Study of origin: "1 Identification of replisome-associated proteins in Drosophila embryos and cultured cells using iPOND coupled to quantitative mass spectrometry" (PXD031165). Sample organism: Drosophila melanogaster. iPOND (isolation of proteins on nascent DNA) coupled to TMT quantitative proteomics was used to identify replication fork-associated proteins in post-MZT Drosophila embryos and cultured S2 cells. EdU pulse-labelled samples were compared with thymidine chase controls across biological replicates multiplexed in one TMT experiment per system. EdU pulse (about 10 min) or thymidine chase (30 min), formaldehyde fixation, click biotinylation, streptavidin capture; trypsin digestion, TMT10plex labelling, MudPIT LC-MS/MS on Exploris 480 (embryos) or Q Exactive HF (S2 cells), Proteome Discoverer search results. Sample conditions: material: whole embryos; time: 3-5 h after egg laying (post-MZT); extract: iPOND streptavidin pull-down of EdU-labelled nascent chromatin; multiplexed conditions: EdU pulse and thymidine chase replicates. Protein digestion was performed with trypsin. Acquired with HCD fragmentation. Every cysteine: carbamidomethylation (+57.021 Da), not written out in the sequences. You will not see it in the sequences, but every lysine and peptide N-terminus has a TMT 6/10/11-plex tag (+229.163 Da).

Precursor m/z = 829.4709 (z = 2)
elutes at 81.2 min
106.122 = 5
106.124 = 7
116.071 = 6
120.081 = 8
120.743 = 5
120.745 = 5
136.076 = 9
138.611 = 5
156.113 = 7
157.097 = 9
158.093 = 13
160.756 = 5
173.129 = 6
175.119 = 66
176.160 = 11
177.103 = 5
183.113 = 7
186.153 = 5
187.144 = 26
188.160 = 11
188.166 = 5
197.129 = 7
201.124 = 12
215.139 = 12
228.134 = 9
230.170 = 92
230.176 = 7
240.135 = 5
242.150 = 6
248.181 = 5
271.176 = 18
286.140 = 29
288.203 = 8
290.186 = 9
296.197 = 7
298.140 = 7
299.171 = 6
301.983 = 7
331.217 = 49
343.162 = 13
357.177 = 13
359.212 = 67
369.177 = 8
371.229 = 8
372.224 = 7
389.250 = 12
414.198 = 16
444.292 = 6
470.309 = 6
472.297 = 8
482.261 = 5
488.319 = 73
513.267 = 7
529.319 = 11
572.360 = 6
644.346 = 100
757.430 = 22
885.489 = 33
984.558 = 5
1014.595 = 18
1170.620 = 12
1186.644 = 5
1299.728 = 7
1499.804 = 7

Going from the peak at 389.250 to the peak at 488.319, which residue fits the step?
The separation is 99.069, consistent with valine (V) at residue mass 99.068.

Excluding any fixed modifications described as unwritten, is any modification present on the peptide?
Modifications to report: none.

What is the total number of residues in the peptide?
It has 14 residues.

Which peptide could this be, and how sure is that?
EIGDIAGVADVTIR (firm, 99%)

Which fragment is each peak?
157.097: int GV | 158.093: y1-NH3 | 173.129: int VT-CO | 175.119: y1 | 183.113: int VT-H2O | 187.144: int TI-CO | 197.129: int TI-H2O | 201.124: int VT | 215.139: int TI | 228.134: int AGV | 230.170: whole tag | 242.150: int IAG | 271.176: y2-NH3 | 286.140: int IGD | 288.203: y2 | 299.171: int AGVA | 331.217: a1 | 343.162: int GVAD | 357.177: int GDIA | 359.212: b1 | 372.224: y3-NH3 | 389.250: y3 | 470.309: y4-H2O | 472.297: b2 | 488.319: y4 | 529.319: b3 | 644.346: b4 | 757.430: b5 | 885.489: b7 | 984.558: b8 | 1014.595: y10 | 1170.620: b10 | 1186.644: y12 | 1299.728: y13

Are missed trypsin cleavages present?
No site was missed.

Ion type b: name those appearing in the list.
b1, b2, b3, b4, b5, b7, b8 and b10.

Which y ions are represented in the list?
y1, y2, y3, y4, y10, y12 and y13.